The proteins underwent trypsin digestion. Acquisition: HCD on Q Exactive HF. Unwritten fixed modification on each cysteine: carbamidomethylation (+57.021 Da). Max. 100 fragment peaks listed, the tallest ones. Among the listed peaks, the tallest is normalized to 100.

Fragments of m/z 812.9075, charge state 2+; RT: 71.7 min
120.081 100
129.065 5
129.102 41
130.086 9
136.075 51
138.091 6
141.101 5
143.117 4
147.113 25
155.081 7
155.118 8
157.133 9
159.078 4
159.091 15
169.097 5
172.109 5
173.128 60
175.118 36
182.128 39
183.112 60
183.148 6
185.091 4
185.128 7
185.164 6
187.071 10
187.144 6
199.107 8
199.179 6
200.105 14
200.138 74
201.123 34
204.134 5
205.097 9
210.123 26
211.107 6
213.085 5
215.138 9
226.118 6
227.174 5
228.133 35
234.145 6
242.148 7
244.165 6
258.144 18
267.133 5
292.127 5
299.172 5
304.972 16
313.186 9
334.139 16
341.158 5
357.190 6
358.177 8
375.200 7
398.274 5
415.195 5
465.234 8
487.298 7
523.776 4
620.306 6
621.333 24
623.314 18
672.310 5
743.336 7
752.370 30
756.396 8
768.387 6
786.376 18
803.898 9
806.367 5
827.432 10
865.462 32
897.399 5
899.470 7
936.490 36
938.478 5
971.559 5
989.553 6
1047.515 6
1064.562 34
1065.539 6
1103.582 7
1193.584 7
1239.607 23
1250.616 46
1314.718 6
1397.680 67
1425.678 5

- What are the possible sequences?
  QVFGEQALMRPTTF (near certain, 99%)

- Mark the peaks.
  immonium F 120.081, AL-CO internal 157.133, AL internal 185.128, GE internal 187.071, PT internal 199.107, a2 200.138, FG internal 205.097, b2-H2O 210.123, b2-NH3 211.107, b2 228.133, y2 267.133, QAL internal 313.186, FGE internal 334.139, b3-H2O 357.190, b3-NH3 358.177, b3 375.200, b4-NH3 415.195, y4 465.234, y9-H2O(2+) 523.776, y5 621.333, b7-NH3 743.336, y6 752.370, prec-H2O(2+) 803.898, y7 865.462, y8 936.490, y9-NH3 1047.515, y9 1064.562, y10 1193.584, b11-H2O 1239.607, y11 1250.616, y12 1397.680
Probably mixed in: TVGEPGWLYGSFQGK [z=2] - y1 147.113, b2 201.123, y2 204.134, b3 258.144, y6 623.314, y7 786.376, y13 1425.678